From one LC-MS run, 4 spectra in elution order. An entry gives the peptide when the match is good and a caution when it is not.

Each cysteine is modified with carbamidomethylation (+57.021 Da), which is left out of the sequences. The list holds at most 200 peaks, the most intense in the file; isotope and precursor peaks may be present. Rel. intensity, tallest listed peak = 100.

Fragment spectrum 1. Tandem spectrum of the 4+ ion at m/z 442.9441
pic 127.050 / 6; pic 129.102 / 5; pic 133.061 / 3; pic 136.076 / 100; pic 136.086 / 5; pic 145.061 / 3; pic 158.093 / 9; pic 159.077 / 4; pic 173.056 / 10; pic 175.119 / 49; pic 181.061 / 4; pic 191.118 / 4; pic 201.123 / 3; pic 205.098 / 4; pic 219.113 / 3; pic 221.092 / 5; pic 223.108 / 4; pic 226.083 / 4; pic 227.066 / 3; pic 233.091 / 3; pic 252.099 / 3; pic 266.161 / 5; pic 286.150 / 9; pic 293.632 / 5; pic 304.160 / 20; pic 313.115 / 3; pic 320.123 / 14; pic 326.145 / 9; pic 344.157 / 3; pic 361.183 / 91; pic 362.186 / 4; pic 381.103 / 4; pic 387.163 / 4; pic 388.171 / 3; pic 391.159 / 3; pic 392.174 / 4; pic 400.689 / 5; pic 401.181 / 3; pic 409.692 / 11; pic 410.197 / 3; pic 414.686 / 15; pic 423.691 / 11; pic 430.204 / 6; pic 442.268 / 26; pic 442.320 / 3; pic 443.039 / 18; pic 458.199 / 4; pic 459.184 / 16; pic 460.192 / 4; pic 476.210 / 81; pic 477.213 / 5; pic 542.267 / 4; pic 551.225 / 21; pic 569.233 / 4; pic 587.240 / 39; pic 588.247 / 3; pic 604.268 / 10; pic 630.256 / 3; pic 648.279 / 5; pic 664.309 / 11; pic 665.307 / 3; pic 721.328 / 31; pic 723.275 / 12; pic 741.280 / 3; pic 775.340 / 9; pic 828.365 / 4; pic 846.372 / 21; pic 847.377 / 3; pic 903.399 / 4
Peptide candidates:
* HKDGSYSAFGDQN[+0.9840]GER (likely)
Fragment ions:
175.119 y1
304.160 y2
361.183 y3
476.210 y4
604.268 y5
266.161 b2
775.340 b7
388.171 b7++
846.372 b8
423.691 b8++
158.093 y1-NH3
286.150 y2-H2O
344.157 y3-NH3
458.199 y4-H2O
459.184 y4-NH3
587.240 y5-NH3
293.632 y5-H2O++
828.365 b8-H2O
414.686 b8-H2O++
127.050 int. GS-H2O
145.061 int. GS
159.077 int. SA
173.056 int. DG
191.118 int. AF-CO
205.098 int. FG
219.113 int. AF
320.123 int. FGD
391.159 int. AFGD
136.076 imm(Y)
362.186 y3 M+1
460.192 y4-NH3 M+1
477.213 y4 M+1
588.247 y5-NH3 M+1
847.377 b8 M+1

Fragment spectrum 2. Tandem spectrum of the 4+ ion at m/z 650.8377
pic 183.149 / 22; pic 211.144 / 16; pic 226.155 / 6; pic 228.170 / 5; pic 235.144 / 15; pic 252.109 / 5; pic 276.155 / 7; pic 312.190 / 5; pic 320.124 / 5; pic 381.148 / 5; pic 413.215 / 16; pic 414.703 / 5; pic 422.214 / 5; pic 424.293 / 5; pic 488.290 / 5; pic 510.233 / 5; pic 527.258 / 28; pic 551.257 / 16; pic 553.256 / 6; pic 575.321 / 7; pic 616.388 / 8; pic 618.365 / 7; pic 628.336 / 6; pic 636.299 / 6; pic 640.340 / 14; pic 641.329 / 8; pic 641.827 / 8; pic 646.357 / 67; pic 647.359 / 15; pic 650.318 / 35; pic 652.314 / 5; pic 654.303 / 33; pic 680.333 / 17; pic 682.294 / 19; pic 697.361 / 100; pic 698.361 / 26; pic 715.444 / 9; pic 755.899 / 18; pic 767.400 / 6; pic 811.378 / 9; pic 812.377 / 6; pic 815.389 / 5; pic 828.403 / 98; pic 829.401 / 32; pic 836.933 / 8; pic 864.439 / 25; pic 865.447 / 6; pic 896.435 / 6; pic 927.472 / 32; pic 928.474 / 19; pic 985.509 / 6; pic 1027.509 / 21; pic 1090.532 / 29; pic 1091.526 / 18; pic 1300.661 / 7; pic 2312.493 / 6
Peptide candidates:
* KVIM[+15.9949]SAPPKDDTPIYVMGINHEK selected as M+1 (confident)
Calculated mass: 2598.3186 Da
Species: Plasmodium berghei
Order not fixed by the main ion series: K1-V2, I3-M4, P7-T12, P13-I14, E22-K23
Fragment ions:
276.155 y2
413.215 y3
527.258 y4
640.340 y5
697.361 y6
828.403 y7
414.703 y7++
927.472 y8
1090.532 y9
1300.661 y11
228.170 b2
488.290 b4
575.321 b5
646.357 b6
836.933 b15++
510.233 y4-NH3
680.333 y6-NH3
811.378 y7-NH3
211.144 b2-NH3
424.293 b4-CH4SO
641.329 b12-H2O++
618.365 a6
226.155 int. PK
252.109 int. NH
312.190 int. TPI
381.148 int. NHE
422.214 int. GINH
641.827 b12-H2O++ M+1
647.359 b6 M+1
698.361 y6 M+1
812.377 y7-NH3 M+1
829.401 y7 M+1
928.474 y8 M+1
1091.526 y9 M+1

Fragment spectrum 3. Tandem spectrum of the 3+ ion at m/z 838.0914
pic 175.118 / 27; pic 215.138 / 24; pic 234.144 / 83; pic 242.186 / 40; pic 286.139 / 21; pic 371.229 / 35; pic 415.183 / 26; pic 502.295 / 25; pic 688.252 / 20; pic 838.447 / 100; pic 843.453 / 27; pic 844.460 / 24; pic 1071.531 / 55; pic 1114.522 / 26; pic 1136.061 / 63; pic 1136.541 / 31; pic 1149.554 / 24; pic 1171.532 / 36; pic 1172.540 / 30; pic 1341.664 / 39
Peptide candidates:
* IKEEGTGIELTGIGSCEIANALSK, carrying a sodium ion in place of a proton (+21.982 Da) at an undetermined site (possible)
Fragment ions:
234.144 y2
1114.522 y10
1171.532 y11
1341.664 y13
1071.531 y21++
1136.061 y22++
242.186 b2
371.229 b3
215.138 int. LT
1172.540 y11 M+1

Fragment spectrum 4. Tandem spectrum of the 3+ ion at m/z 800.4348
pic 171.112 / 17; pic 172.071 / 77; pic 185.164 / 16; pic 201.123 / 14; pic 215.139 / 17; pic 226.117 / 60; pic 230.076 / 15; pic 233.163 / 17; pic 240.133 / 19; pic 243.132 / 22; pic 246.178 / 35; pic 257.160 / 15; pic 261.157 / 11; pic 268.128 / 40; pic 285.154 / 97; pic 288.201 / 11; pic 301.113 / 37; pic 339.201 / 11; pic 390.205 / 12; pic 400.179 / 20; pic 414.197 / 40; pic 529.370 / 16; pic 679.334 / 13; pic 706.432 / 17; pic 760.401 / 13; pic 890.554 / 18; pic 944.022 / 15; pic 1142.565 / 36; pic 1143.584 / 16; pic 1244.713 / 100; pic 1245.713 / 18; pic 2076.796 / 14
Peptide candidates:
* NGLEVNDAVDKPQEFTIIAVVK (probable)
Calculated mass: 2398.2744 Da
Precursor error: +3.4 ppm
Order not fixed by the main ion series: N1-G2, N6-K11, P12-E14, F15-I17, I18-V20, V21-K22
Fragment ions:
246.178 y2
529.370 y5
890.554 y8
1244.713 y11
944.022 y17++
172.071 b2
285.154 b3
414.197 b4
268.128 b3-NH3
257.160 a3
171.112 int. GL
215.139 int. TI
226.117 int. PQ
230.076 int. ND
243.132 int. LE
301.113 int. NDA
400.179 int. VNDA
1245.713 y11 M+1

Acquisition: The protease used was trypsin. Acquisition was done on Q Exactive Plus.